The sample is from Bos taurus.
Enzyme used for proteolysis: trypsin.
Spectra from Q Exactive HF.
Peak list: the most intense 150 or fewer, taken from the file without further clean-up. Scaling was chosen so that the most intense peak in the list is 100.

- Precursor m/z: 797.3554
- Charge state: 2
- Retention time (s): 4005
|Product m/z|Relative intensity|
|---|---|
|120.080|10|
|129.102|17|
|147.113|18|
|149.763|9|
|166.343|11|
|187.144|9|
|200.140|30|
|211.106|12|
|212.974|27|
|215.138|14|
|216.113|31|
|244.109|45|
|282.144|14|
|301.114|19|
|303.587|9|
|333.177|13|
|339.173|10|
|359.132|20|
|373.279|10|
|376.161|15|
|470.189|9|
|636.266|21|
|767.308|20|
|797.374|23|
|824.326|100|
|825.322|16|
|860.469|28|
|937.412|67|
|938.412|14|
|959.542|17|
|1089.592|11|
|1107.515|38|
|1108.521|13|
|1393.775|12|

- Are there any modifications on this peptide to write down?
  Yes, modified as follows: propionamide on C10.

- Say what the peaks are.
  y1-H2O+ 129.102
y1+ 147.113
a2+ 216.113
b2+ 244.109
int. DQG 301.114
y3+ 333.177
b3+ 359.132
y5+ 636.266
y6+ 767.308
y7+ 824.326
y7+ iso1 825.322
y8+ 937.412
y8+ iso1 938.412
y10+ 1107.515
y10+ iso1 1108.521

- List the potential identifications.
  1. GWDQGLLGMC[Propionamide]EGEK: 0.99

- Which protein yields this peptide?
  Peptidyl-prolyl cis-trans isomerase FKBP2 (FKBP2, Q32PA9), residues 86 to 99.

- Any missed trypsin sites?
  No site was missed.

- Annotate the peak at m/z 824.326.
  m/z 824.326 represents y7+, namely the last 7 residues (GMCEGEK), charge 1+.